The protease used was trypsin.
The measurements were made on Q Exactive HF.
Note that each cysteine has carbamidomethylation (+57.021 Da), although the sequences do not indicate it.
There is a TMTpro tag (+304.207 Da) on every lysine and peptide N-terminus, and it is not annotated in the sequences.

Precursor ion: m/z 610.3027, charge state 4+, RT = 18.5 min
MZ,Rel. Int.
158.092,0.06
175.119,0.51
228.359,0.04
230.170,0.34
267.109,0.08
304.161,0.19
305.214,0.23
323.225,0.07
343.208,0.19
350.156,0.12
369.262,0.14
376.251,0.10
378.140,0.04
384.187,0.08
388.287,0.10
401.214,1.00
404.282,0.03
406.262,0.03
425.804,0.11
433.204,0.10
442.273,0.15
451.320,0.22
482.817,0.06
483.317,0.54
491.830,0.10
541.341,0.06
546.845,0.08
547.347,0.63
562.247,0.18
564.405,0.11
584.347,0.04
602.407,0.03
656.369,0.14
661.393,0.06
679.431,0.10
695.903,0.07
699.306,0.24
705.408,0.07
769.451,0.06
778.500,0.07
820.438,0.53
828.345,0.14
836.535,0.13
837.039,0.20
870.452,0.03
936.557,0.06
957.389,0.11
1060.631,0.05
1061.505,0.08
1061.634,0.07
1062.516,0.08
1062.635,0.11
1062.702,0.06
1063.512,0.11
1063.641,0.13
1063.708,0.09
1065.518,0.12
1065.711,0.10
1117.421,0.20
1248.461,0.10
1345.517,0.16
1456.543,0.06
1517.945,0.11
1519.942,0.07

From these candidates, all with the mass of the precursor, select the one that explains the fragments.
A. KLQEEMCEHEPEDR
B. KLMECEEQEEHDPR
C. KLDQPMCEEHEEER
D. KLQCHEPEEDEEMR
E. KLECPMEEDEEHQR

C.

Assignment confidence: almost certain
Matched peaks: y1 +R = 175.119; y2 +E = 304.161; y3 +E = 433.204; y4 +E = 562.247; y5 +H = 699.306; y5++ = 350.156; y6 +E = 828.345; y7 +E = 957.389; y8 +C = 1117.421; y9 +M = 1248.461; y10 +P = 1345.517; b1++ +K = 369.262; b2++ +L = 425.804; b3++ +D = 483.317; b4++ +Q = 547.347; b6++ +PM = 661.393; b9++ +CEE = 870.452; y1-NH3 = 158.092; y11-NH3 = 1456.543; whole tag = 305.214